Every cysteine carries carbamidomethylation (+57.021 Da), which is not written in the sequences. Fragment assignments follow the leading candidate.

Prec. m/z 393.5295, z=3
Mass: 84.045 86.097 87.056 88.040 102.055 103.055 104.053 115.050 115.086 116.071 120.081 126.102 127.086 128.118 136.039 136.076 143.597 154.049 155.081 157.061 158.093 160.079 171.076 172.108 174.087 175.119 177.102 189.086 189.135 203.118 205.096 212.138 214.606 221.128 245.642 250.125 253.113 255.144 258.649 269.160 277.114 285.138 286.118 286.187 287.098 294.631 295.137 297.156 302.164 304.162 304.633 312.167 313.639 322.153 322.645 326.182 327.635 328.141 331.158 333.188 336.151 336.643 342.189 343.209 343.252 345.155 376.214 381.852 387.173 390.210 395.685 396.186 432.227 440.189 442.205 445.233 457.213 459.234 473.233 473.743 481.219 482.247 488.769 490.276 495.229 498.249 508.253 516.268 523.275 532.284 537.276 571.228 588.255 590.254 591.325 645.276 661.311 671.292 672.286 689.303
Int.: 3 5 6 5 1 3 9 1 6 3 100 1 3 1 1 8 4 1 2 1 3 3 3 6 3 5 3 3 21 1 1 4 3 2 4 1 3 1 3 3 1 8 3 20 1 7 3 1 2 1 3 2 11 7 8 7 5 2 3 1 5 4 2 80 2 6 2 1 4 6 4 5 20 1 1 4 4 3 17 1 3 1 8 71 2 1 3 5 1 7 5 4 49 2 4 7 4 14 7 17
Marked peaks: 87.056: N immonium, 88.040: D immonium, 104.053: M immonium, 120.081: F immonium, 127.086: int(GP-28), 143.597: y_2^2+, 155.081: int(GP), 172.108: y_3^2+, 177.102: int(FG-28), 189.135: y_1, 205.096: int(FG), 245.642: y_4^2+, 269.160: y_2-17, 285.138: b_2-17, 286.118: b_5-17^2+, 286.187: y_2, 287.098: int(GND), 294.631: b_5^2+, 302.164: b_2, 326.182: y_3-17, 336.151: b_6-18^2+, 336.643: b_6-17^2+, 342.189: int(R[+14.0157]GN), 343.209: y_3, 345.155: b_6^2+, 445.233: a_4, 457.213: int(R[+14.0157]GND), 473.233: b_4, 490.276: y_4, 571.228: b_5-17, 588.255: b_5, 591.325: y_5, 661.311: a_6, 671.292: b_6-18, 689.303: b_6
Peptide call: MR[+14.0157]GNDTFGPR[+14.0157] (fairly high, 90%)
Elemental formula: C49H79N17O15S
Mass error: +0.4 ppm
Share of listed intensity explained: 69%
Cleavages seen: 7 of 9
Source protein: A-kinase anchor protein 8-like (AKAP8L, Q9ULX6)
Position in protein: 170-179
Protein's organism: Homo sapiens
Neutral mass: 1177.567 Da
Order not shown by the fragments: M1-R2, G3-N4

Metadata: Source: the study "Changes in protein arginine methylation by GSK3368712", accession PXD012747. The material is from Homo sapiens. Digestion of the proteins employed trypsin. The method of fragmentation was HCD.